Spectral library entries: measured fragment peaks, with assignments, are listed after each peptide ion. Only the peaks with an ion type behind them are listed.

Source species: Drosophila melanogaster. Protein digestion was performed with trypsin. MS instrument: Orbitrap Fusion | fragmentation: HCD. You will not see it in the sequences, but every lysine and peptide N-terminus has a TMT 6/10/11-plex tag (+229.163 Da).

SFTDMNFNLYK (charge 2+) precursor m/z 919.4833
120.081	70	imm(F)
230.170	999	whole tag
289.207	92	a1
317.202	251	b1
376.275	428	y1
436.275	99	a2
464.270	140	b2
539.338	295	y2
565.317	84	b3
652.422	137	y3
680.344	657	b4
766.465	144	y4
811.385	135	b5
897.431	58	a6
910.971	73	p-17^2+
913.534	97	y5
925.428	296	b6
1027.577	72	y6
1044.500	76	a7
1072.495	116	b7
1158.616	103	y7
1186.538	241	b8
1299.621	82	b9
Match confidence: 99%